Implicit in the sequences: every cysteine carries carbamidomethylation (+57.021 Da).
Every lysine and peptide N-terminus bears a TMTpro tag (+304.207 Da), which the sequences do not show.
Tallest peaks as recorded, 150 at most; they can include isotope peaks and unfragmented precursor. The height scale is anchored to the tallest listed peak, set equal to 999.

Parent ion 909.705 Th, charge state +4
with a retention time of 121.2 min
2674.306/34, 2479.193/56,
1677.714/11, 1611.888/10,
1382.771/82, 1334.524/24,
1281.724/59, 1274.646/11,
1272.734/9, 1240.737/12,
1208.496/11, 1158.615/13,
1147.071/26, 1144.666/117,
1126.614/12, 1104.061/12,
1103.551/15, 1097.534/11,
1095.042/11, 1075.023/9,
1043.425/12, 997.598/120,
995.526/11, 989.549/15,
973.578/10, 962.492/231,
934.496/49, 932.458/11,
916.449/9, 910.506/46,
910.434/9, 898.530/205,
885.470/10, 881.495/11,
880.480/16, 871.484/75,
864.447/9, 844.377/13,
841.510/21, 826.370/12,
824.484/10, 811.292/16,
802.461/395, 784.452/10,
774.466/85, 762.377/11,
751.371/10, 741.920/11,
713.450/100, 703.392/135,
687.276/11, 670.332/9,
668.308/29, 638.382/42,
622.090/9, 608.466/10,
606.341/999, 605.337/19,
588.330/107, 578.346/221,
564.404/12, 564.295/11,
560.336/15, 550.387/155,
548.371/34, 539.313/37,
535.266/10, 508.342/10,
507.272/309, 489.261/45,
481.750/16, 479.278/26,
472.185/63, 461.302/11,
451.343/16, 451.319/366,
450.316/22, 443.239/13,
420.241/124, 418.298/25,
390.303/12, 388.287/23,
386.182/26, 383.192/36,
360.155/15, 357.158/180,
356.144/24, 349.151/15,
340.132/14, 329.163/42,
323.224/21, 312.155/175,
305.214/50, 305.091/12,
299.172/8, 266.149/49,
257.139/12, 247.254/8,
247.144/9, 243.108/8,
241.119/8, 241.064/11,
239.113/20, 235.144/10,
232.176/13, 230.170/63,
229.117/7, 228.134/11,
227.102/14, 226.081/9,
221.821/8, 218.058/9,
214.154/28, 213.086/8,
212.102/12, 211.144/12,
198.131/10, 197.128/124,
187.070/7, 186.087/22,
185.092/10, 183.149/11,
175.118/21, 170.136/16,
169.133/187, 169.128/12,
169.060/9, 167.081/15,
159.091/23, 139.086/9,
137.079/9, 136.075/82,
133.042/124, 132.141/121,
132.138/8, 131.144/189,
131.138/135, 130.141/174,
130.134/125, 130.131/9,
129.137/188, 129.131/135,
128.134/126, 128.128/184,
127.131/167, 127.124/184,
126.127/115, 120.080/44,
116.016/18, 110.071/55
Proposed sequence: DSVPVCPVDASGCFTEEVTHFVGQYVK - 99%
PTMs: only the fixed ones
Chemical formula: C149[13C]14H249N35[15N]4O50S2
Calculated mass: 3634.7933 Da
Explained intensity: 83%
Protein: Isoleucine--tRNA ligase, cytoplasmic (Iars1, Q8BU30)
Location: 345-371
Species: Mus musculus
Neutral mass: 3634.791 Da
Residues the ladder does not order: P7-V8, D9-V18
Marked peaks: b3 (606.341); b5 (802.461); y1 (451.319); b2 (507.272); b6 (962.492); a3 (578.346); y5 (898.530); reporter ion (131.144); reporter ion (129.137); VP-CO internal (169.133); reporter ion (128.128); reporter ion (127.124); PVC internal (357.158); PVD internal (312.155); reporter ion (130.141); reporter ion (127.131); y2 (550.387); reporter ion (129.131); reporter ion (131.138); b4 (703.392); reporter ion (128.134); reporter ion (130.134); b1 (420.241); immonium C(cam) (133.042); VP internal (197.128); reporter ion (132.141); y6 (997.598); y7 (1144.666); reporter ion (126.127); b3-H2O (588.330); y3 (713.450); a5 (774.466); immonium Y (136.075); y9 (1382.771); CPVD internal (472.185); y8 (1281.724); immonium H (110.071); cleaved tag (305.214); a6 (934.496); b2-H2O (489.261); immonium F (120.080); PVDA internal (383.192); y21 (2674.306); PVCPVD internal (668.308); a2 (479.278); THF internal (386.182); GQ internal (186.087); y4 (841.510); TH internal (239.113); VP-CO internal M+1 (170.136); GQY internal (349.151); b8 (1158.615); SGC internal (305.091); y5-NH3 (881.495); b5-H2O (784.452); y4-NH3 (824.484); VP internal M+1 (198.131); reporter ion (130.131); FV internal (247.144); immonium Y M+1 (137.079); GC internal (218.058); reporter ion (132.138); DA internal (187.070); EV internal (229.117)

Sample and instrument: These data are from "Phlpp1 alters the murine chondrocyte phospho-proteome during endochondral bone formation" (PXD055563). The sample material stems from Mus musculus. Experimental condition: material: chondrocytes; extract: total protein (unenriched); fraction: 03. The peptides come from proteins digested with trypsin. Acquired on Orbitrap Fusion Lumos.